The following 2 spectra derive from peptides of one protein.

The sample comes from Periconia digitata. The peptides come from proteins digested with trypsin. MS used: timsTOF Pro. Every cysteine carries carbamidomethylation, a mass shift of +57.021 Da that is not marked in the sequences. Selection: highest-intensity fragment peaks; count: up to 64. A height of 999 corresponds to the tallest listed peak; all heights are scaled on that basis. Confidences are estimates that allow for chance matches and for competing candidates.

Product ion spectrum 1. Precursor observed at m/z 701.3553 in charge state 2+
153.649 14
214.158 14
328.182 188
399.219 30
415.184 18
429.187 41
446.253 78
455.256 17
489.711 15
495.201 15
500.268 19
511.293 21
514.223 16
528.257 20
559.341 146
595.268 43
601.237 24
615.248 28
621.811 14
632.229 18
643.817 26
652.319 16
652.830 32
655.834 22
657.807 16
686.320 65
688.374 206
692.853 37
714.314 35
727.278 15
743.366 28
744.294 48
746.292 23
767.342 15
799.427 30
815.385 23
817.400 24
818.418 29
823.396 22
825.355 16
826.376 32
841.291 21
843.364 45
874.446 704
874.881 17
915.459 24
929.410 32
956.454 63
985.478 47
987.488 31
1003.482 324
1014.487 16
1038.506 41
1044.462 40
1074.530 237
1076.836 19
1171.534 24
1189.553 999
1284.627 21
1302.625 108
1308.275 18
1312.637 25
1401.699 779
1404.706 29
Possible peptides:
1. VLDAEGEEIGELK 99%
What each peak is:
  1189.553 y11
  1401.699 precursor
  874.446 y8
  1003.482 y9
  1074.530 y10
  688.374 y6
  328.182 b3
  559.341 y5
  1302.625 y12
  446.253 y4
  956.454 b9
  985.478 y9-H2O
  843.364 b8
  595.268 y11++
  692.853 precursor-NH3++
  714.314 b7
  399.219 b4
  799.427 y7-H2O
  1171.534 y11-H2O
  1284.627 y12-H2O
  528.257 b5
  500.268 a5
  825.355 b8-H2O

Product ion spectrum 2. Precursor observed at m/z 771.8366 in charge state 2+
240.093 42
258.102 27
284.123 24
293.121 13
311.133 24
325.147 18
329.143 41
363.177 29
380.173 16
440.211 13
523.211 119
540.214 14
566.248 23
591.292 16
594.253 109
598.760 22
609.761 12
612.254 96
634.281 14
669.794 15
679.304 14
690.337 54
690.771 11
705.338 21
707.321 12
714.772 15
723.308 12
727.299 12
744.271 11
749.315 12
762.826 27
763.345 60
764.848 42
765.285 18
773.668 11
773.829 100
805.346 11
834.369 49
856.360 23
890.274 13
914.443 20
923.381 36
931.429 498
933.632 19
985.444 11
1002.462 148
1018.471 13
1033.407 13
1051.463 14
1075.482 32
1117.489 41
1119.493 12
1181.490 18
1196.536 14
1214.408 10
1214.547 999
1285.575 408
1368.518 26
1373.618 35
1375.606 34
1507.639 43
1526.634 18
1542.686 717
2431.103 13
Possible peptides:
1. EQAPDAPENVEDTK 99%
What each peak is:
  1214.547 y11
  931.429 y8
  1285.575 y12
  1002.462 y9
  523.211 b5-H2O
  594.253 b6-H2O
  612.254 b6
  834.369 y7
  240.093 b2-H2O
  329.143 b3
  1117.489 y10
  363.177 y3
  258.102 b2
  762.826 precursor-H2O++
  311.133 b3-H2O
  284.123 int. APD
  598.760 y11-H2O++
  705.338 y6
  591.292 y5
  1196.536 y11-H2O
  1051.463 b10
  634.281 y12-H2O++
  440.211 int. PENV
  707.321 y13++
  985.444 y9-NH3

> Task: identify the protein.
DUF6987 domain-containing protein (PDIGIT_LOCUS2175, A0A9W4U4K5).